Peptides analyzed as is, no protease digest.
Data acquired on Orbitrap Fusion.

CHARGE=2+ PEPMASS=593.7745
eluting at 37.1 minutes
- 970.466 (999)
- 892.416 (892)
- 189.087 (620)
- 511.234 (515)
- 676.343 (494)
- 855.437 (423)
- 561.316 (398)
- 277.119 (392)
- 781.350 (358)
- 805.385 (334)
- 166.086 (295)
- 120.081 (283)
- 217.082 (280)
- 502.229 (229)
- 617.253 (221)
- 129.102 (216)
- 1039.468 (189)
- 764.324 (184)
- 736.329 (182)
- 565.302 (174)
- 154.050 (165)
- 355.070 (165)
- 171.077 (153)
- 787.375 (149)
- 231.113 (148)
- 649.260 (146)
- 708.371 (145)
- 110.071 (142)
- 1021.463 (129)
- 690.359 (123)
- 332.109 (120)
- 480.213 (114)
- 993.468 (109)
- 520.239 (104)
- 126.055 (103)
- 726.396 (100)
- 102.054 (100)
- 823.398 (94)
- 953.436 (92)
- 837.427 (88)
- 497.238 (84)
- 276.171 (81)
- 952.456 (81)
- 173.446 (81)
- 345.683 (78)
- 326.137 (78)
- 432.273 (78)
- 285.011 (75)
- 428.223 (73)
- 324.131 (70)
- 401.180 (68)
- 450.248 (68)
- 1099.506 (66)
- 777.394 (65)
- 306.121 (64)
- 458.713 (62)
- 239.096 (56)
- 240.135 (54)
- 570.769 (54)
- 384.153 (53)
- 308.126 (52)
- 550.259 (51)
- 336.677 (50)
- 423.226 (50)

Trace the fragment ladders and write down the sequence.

The 2+ precursor ion, m/z 593.7745, has neutral mass 1185.534 Da.

The y series goes from the C-terminus, and its starting value is water plus a proton (19.018):
y1 166.086: +147.068 = F
y3 423.226: +257.140 = perhaps E + K, or R + T (order unknown)
y5 726.396: +303.170 = perhaps F + R (order unknown)
y6 855.437: +129.041 = E
y7 970.466: +115.029 = D
y8 1099.506: +129.040 = E
MH+ - last y ion: 87.04 = S

Take a proton (1.007) as the start and read the b series from the N-terminus:
b2 217.082: +216.075 = perhaps C + L/I, or D + T, or E + S (order unknown)
b3 332.109: +115.027 = D
b5 617.253: +285.144 = perhaps E + R, or V + W (order unknown)
b6 764.324: +147.071 = F
b7 892.416: +128.092 = K
b8 1021.463: +129.047 = E
Final b -> MH+ less water: 147.07 = F

Across the two ladders, b 617.253 to the complement of y 726.396: 156.10 = R

The matching peptide is SEDERFKEF; 1185.530 Da is its calculated mass.

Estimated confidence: secure, 99%
Assignments:
ion	m/z
immonium E	102.054
immonium F	120.081
y1	166.086
a2	189.087
b2	217.082
FK internal	276.171
y2-H2O	277.119
b3	332.109
DER internal	401.180
y3	423.226
y6++	428.223
RFK internal	432.273
b8-H2O++	502.229
b8++	511.234
y8++	550.259
ERFK internal	561.316
b5	617.253
y5	726.396
a6	736.329
b6	764.324
y6-H2O	837.427
y6	855.437
b7	892.416
y7-H2O	952.456
y7-NH3	953.436
y7	970.466
a8	993.468
b8	1021.463
y8	1099.506